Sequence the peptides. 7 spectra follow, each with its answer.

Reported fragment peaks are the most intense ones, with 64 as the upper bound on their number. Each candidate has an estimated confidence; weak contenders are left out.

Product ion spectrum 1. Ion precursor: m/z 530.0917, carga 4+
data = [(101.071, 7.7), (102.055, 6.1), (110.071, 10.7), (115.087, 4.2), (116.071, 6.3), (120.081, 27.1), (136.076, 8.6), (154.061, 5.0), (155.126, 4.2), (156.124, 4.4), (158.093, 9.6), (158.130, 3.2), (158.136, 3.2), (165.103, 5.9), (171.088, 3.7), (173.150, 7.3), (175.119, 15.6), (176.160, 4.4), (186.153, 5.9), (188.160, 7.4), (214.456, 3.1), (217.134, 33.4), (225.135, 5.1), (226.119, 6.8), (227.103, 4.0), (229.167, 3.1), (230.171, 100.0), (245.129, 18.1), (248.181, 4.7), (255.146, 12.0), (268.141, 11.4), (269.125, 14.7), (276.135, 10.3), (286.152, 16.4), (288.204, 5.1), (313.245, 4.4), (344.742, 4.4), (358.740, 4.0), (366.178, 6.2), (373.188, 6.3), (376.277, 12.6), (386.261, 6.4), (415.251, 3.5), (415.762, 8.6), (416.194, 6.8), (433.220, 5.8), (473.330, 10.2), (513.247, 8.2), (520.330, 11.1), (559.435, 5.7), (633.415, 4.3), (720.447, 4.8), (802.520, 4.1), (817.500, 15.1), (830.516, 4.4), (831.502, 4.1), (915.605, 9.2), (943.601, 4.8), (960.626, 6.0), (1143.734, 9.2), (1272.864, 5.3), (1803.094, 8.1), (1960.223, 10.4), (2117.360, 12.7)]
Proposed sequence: (+229.16)-K(+229.16)ENIK(+229.16)PSLGSK(+229.16) (90%)
Modifications: a TMT 6/10/11-plex tag on the N-terminus, a TMT 6/10/11-plex tag on K1, a TMT 6/10/11-plex tag on K5 and a TMT 6/10/11-plex tag on K11
Matched intensity: 34%
Source protein: AT-rich interactive domain-containing protein 4B (ARID4B, Q4LE39)
Order not fixed by the main ion series: K1-E2, G9-S10
Marked peaks: Imm-E at 102.06 | tag ion at 230.17 | b2++ at 358.74 | y1 at 376.28 | b3++ at 415.76 | y3 at 520.33 | a1 at 559.44 | y4 at 633.42 | y5 at 720.45 | a3 at 802.52 | y6 at 817.50 | b3 at 830.52 | a4 at 915.61 | b4 at 943.60 | p at 2117.36

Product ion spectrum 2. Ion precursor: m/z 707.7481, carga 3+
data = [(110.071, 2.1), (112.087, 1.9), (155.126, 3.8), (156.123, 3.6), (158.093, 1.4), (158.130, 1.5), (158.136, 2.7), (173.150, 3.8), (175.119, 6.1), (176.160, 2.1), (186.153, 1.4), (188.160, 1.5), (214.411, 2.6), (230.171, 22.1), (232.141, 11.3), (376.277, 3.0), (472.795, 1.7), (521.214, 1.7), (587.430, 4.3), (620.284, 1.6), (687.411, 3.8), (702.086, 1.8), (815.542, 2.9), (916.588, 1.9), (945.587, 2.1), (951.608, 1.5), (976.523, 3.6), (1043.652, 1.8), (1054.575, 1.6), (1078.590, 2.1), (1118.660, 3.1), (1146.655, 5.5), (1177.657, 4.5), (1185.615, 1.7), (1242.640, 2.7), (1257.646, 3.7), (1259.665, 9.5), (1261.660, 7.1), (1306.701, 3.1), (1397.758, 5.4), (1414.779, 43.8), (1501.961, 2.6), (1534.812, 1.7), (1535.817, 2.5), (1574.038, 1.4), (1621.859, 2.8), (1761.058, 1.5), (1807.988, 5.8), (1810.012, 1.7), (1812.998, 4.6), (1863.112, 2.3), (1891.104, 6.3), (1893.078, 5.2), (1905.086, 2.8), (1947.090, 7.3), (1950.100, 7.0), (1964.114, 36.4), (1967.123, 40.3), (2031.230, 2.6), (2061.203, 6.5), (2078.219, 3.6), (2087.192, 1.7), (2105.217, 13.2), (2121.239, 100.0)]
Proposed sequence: (+229.16)-K(+229.16)VEEVTK(+229.16)VC(+57.02)EGR (90%)
Modifications: a TMT 6/10/11-plex tag on the N-terminus, a TMT 6/10/11-plex tag on K1, a TMT 6/10/11-plex tag on K7 and carbamidomethylation on C9
Matched intensity: 39%
Source protein: Nuclear pore glycoprotein p62 (NUP62, P37198)
Order not fixed by the main ion series: V2-E3, T6-K7
Marked peaks: Imm-R-NH3 at 112.09 | y1-NH3 at 158.09 | y1 at 175.12 | tag ion at 230.17 | y2 at 232.14 | b4++ at 472.80 | y4 at 521.21 | b1 at 587.43 | y5 at 620.28 | b3 at 815.54 | b5 at 1043.65 | y7 at 1078.59 | y8 at 1177.66 | y9 at 1306.70 | b7 at 1501.96 | y11 at 1534.81 | y11 13C at 1535.82 | b9 at 1761.06 | p at 2121.24

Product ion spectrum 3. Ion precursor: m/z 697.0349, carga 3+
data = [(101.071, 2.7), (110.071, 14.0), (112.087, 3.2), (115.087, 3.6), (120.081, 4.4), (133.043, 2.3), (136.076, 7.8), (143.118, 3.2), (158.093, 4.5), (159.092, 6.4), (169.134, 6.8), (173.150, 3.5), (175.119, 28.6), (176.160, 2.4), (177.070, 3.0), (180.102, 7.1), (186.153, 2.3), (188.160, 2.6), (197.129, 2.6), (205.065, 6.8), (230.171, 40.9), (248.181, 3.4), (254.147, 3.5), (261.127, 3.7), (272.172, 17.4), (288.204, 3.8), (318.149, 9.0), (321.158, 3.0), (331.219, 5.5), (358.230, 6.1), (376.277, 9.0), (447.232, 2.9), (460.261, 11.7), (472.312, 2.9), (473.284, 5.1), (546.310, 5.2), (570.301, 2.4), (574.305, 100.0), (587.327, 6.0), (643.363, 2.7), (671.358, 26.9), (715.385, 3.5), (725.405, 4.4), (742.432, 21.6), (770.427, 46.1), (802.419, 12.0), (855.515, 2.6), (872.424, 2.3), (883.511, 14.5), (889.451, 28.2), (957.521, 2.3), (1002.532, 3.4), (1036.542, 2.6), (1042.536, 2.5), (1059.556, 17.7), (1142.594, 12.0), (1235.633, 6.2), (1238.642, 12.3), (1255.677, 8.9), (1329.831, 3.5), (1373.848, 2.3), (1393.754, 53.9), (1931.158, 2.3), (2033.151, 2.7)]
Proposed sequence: (+229.16)-TENPVIM(+15.99)GLSSQNGQLR (99%)
Modifications: a TMT 6/10/11-plex tag on the N-terminus and oxidation on M7
Matched intensity: 69%
Source protein: Probable ATP-dependent RNA helicase DDX6 (DDX6, P26196)
Order not fixed by the main ion series: G14-Q15
Marked peaks: Imm-Q at 101.07 | Imm-R-NH3 at 112.09 | y1-NH3 at 158.09 | int. PV-CO at 169.13 | y1 at 175.12 | int. M(+15.99)G-CO at 177.07 | int. PV at 197.13 | int. M(+15.99)G at 205.07 | tag ion at 230.17 | int. IM(+15.99) at 261.13 | y2 at 288.20 | int. IM(+15.99)G at 318.15 | b1 at 331.22 | b2 at 460.26 | y4 at 473.28 | a3 at 546.31 | y5-NH3 at 570.30 | b3 at 574.31 | y5 at 587.33 | a4 at 643.36 | b4 at 671.36 | y6 at 715.39 | a5 at 742.43 | b5 at 770.43 | y7 at 802.42 | a6 at 855.52 | y8-NH3 at 872.42 | b6 at 883.51 | y8 at 889.45 | y9 at 1002.53 | y10-NH3 at 1042.54 | y10 at 1059.56 | y11-CH4SO at 1142.59 | y12-CH4SO at 1255.68

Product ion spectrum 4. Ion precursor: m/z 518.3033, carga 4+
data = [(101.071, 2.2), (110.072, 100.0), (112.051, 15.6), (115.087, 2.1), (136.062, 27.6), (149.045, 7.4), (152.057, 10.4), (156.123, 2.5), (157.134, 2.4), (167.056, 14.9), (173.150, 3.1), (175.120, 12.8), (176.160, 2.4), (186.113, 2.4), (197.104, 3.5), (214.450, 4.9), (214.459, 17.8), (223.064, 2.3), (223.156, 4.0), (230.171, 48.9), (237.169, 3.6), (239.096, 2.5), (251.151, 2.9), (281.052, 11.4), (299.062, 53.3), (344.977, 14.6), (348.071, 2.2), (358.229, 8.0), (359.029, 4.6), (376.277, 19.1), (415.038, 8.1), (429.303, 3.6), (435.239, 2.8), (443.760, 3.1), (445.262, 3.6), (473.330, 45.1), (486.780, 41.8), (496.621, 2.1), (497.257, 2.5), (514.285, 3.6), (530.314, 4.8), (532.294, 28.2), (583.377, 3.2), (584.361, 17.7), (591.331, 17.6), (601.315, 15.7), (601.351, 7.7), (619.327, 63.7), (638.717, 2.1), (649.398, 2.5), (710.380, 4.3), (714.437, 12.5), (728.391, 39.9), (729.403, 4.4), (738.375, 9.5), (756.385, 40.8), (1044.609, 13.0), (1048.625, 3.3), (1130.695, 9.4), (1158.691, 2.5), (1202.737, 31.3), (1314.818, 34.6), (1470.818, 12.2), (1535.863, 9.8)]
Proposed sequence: (+229.16)-QSSSHLAK(+229.16)GDQPK(+229.16) (99%)
Modifications: a TMT 6/10/11-plex tag on the N-terminus, a TMT 6/10/11-plex tag on K8 and a TMT 6/10/11-plex tag on K13
Matched intensity: 59%
Source protein: Sorting nexin-11 (SNX11, Q9Y5W9)
Order not fixed by the main ion series: K8-Q11
Marked peaks: Imm-Q at 101.07 | Imm-H at 110.07 | int. HL-CO at 223.16 | tag ion at 230.17 | y2++ at 237.17 | int. HL at 251.15 | b1 at 358.23 | y1 at 376.28 | int. AK(+229.16) at 429.30 | b6++ at 435.24 | b2 at 445.26 | y2 at 473.33 | b3-H2O at 514.29 | int. K(+229.16)GD at 530.31 | b3 at 532.29 | y3-H2O at 583.38 | y3-NH3 at 584.36 | a4 at 591.33 | b4-H2O at 601.32 | int. AK(+229.16)GD at 601.35 | b4 at 619.33 | y8-NH3++ at 649.40 | a5 at 728.39 | b5-H2O at 738.38 | b5 at 756.39 | y6 at 1130.70 | y8 at 1314.82

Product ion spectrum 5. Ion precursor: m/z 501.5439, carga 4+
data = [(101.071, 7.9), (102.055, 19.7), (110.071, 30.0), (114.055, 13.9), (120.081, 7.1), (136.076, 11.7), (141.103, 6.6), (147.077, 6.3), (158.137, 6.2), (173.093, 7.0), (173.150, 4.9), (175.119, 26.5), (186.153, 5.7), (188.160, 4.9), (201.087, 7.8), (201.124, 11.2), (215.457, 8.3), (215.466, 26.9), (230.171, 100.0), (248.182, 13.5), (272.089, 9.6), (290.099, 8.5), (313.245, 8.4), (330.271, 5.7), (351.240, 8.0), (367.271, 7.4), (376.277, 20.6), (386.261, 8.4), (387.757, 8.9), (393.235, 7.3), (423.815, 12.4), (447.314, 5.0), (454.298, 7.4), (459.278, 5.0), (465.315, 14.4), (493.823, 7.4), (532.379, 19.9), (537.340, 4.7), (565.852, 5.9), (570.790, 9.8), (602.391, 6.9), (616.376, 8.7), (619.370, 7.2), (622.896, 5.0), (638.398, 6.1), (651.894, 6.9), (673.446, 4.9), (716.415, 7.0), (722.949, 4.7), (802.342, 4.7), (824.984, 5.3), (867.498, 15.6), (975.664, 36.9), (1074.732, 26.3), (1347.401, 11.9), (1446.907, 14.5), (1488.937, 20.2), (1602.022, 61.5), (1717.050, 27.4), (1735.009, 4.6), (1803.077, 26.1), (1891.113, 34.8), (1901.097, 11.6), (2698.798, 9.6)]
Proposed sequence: (+42.01)-ASSDIQVK(+229.16)ELEK(+229.16)R (90%)
Modifications: acetylation on the N-terminus, a TMT 6/10/11-plex tag on K8 and a TMT 6/10/11-plex tag on K12
Matched intensity: 27%
Source protein: Stathmin (STMN1, P16949)
Order not fixed by the main ion series: S3-E9, L10-E11
Marked peaks: Imm-Q at 101.07 | Imm-E at 102.06 | b1 at 114.06 | a2 at 173.09 | y1 at 175.12 | b2 at 201.09 | tag ion at 230.17 | y4++ at 387.76 | y2 at 532.38 | y11 at 1803.08

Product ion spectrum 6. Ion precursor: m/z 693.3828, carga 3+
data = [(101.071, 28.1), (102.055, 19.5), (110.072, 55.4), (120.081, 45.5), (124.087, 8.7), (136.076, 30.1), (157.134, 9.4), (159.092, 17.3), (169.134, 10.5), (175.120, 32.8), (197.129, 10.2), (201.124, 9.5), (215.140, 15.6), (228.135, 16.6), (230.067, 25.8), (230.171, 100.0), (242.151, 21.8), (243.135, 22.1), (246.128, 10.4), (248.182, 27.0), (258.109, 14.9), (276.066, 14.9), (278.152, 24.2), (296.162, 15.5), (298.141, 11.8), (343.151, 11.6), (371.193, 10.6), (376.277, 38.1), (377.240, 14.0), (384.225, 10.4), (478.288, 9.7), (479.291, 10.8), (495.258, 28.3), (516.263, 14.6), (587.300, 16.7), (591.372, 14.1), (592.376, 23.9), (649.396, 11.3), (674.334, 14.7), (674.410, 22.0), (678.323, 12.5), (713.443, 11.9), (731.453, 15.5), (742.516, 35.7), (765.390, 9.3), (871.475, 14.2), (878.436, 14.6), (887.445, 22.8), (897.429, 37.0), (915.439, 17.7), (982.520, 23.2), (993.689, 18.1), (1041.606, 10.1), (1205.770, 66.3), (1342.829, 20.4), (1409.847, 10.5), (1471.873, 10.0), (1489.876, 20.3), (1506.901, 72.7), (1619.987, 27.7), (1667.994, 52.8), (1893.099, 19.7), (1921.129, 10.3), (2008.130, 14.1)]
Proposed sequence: (+229.16)-ITISSLQDLSIYNPER (90%)
Modifications: a TMT 6/10/11-plex tag on the N-terminus
Matched intensity: 19%
Source protein: Insulin-like growth factor 2 mRNA-binding protein 2 (IGF2BP2, Q9Y6M1)
Order not fixed by the main ion series: I1-S5, L6-L9, S10-I11, Y12-E15
Marked peaks: Imm-Q at 101.07 | Imm-E at 102.06 | Imm-Y at 136.08 | y1 at 175.12 | tag ion at 230.17 | y5 at 678.32 | b5-H2O at 713.44 | b5 at 731.45 | y7 at 878.44

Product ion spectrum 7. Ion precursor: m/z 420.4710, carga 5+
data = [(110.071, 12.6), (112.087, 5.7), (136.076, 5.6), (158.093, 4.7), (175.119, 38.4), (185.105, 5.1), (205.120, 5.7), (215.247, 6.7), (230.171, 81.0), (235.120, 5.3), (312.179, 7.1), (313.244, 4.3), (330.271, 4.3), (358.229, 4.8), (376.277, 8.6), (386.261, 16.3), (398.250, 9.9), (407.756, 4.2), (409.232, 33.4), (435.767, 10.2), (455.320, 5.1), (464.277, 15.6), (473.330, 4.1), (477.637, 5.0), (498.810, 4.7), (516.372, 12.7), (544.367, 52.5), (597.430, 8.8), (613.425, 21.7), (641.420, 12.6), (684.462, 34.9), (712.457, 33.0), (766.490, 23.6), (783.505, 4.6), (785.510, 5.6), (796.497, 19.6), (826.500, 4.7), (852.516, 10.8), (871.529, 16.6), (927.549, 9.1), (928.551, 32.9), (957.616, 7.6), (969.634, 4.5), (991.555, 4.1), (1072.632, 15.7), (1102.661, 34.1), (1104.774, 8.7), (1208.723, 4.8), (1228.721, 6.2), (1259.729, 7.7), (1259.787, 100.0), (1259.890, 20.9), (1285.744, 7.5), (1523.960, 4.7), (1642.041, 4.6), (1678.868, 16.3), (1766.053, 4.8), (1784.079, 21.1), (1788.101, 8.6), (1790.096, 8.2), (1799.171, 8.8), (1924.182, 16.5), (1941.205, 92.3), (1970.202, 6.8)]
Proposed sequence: (+229.16)-QK(+229.16)ENK(+229.16)PGK(+229.16)PR (90%)
Modifications: a TMT 6/10/11-plex tag on the N-terminus, a TMT 6/10/11-plex tag on K2, a TMT 6/10/11-plex tag on K5 and a TMT 6/10/11-plex tag on K8
Matched intensity: 17%
Source protein: Chromodomain-helicase-DNA-binding protein 3 (CHD3, Q12873)
Order not fixed by the main ion series: K2-K5, P6-P9
Marked peaks: Imm-R-NH3 at 112.09 | y1-NH3 at 158.09 | y1 at 175.12 | tag ion at 230.17 | b1 at 358.23 | y5-NH3 at 766.49 | y5 at 783.51 | b9 at 1924.18

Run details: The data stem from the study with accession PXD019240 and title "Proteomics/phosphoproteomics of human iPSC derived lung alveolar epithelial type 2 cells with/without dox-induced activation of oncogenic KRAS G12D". The sample derives from Homo sapiens. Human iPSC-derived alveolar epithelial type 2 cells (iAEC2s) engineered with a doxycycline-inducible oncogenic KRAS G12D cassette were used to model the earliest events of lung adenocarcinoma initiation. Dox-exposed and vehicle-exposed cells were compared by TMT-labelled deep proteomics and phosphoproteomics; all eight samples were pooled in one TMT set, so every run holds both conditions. Peptides were produced with trypsin as the protease. MS/MS acquired on Q Exactive HF-X. Peaks come from MaxQuant's processed lists, in which most multiply charged fragments are given as 1+.